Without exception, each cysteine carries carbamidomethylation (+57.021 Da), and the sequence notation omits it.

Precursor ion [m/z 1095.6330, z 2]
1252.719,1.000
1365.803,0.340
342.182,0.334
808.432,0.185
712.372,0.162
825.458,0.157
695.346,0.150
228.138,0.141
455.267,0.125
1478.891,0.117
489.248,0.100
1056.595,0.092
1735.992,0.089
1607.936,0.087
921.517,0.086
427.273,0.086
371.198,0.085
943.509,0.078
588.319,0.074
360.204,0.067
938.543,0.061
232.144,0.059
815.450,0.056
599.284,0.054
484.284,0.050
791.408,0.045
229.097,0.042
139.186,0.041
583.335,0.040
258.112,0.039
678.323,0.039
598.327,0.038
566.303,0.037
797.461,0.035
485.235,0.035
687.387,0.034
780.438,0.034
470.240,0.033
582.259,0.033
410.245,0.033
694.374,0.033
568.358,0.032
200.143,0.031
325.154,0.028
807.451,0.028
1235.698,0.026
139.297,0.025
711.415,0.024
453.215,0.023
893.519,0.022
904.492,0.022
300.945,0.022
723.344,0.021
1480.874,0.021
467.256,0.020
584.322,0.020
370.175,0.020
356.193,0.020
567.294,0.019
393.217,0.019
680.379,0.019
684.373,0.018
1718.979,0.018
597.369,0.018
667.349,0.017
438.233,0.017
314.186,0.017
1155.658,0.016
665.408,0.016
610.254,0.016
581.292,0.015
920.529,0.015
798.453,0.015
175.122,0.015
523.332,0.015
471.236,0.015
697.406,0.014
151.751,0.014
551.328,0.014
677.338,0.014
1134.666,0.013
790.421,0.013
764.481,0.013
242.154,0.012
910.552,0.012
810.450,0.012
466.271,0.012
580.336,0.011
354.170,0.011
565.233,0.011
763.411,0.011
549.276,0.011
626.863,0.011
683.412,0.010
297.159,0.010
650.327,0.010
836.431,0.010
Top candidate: INNIQEILPVLQQVVEQGR
Confidence: very high, 99%
Other possibilities: none
Theoretical neutral mass: 2189.2168 Da
Precursor mass error: +15.8 ppm
Explained intensity: 80%
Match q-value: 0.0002
Measured neutral mass: 2189.251 Da
Order not shown by the fragments: I1-N2
Fragment matches: 175.122 is y1+; 232.144 is y2+; 360.204 is y3+; 489.248 is y4+; 588.319 is y5+; 687.387 is y6+; 815.450 is y7+; 943.509 is y8+; 1056.595 is y9+; 1155.658 is y10+; 1252.719 is y11+; 626.863 is y11++; 1365.803 is y12+; 683.412 is y12++; 1478.891 is y13+; 1607.936 is y14+; 1735.992 is y15+; 228.138 is b2+; 342.182 is b3+; 455.267 is b4+; 712.372 is b6+; 825.458 is b7+; 938.543 is b8+; 1134.666 is b10+; 471.236 is y4-H2O+; 1235.698 is y11-NH3+; 1718.979 is y15-NH3+; 325.154 is b3-NH3+; 566.303 is b5-NH3+; 695.346 is b6-NH3+; 807.451 is b7-H2O+; 808.432 is b7-NH3+; 920.529 is b8-H2O+; 921.517 is b8-NH3+; 200.143 is a2+; 314.186 is a3+; 427.273 is a4+; 684.373 is a6+; 797.461 is a7+; 910.552 is a8+; 229.097 is int(NN); 242.154 is int(IQ); 258.112 is int(QE); 371.198 is int(IQE); 470.240 is int(NNIQ); 484.284 is int(IQEI); 665.408 is int(PVLQQV)

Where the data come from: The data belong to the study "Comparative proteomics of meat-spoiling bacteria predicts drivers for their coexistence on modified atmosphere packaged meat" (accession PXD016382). Conditions of this sample: material: bacterial cells; medium: meat simulation medium; time: exponential growth phase. Cleavage enzyme: trypsin. The mass spectrometer used was Q Exactive HF-X, with HCD as the fragmentation method.